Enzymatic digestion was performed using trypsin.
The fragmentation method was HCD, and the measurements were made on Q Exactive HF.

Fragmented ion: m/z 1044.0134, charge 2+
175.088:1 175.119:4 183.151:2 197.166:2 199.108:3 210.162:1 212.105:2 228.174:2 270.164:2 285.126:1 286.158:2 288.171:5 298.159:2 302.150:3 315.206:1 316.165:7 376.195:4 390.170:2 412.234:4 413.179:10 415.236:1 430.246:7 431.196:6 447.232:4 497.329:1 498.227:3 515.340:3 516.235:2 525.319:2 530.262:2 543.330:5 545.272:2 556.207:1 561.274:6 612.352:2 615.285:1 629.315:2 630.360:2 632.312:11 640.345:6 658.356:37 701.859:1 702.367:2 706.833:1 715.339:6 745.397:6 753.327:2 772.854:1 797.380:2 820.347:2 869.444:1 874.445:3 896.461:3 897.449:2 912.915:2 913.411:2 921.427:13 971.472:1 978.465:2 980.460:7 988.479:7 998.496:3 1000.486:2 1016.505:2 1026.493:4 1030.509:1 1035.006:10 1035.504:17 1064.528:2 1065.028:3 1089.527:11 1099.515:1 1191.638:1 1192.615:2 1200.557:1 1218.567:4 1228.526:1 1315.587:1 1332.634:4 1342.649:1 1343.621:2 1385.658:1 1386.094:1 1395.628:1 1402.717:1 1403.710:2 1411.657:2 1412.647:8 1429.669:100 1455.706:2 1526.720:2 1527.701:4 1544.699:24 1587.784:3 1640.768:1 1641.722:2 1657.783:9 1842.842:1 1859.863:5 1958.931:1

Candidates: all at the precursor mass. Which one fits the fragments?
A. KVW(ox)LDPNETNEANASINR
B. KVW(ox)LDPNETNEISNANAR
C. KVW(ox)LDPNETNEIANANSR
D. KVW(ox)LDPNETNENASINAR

C. Matched b and y ions: 23 for A, 25 for B, 28 for C and 24 for D.

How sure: 0.90
Peak labels: 175.119 y1; 210.162 b2-H2O; 212.105 int PN; 228.174 b2; 288.171 int W(ox)L-CO; 302.150 int VW(ox); 316.165 int W(ox)L; 376.195 y3; 412.234 b3-H2O; 415.236 int VW(ox)L; 430.246 b3; 431.196 int W(ox)LD; 447.232 y4; 525.319 b4-H2O; 530.262 int VW(ox)LD; 543.330 b4; 545.272 y10²⁺; 561.274 y5; 615.285 y6-NH3; 630.360 a5; 632.312 y6; 640.345 b5-H2O; 658.356 b5; 706.833 y13-NH3²⁺; 715.339 y13²⁺; 745.397 y7; 772.854 y14²⁺; 869.444 b7; 874.445 y8; 921.427 y16-H2O²⁺; 971.472 y9-NH3; 988.479 y9; 998.496 b8; 1035.006 precursor-H2O²⁺; 1035.504 precursor-NH3²⁺; 1089.527 y10; 1200.557 y11-H2O; 1218.567 y11; 1315.587 y12-NH3; 1332.634 y12; 1342.649 b11; 1411.657 y13-H2O; 1412.647 y13-NH3; 1429.669 y13; 1455.706 b12; 1544.699 y14; 1640.768 b14; 1657.783 y15; 1842.842 y16-NH3; 1859.863 y16; 1958.931 y17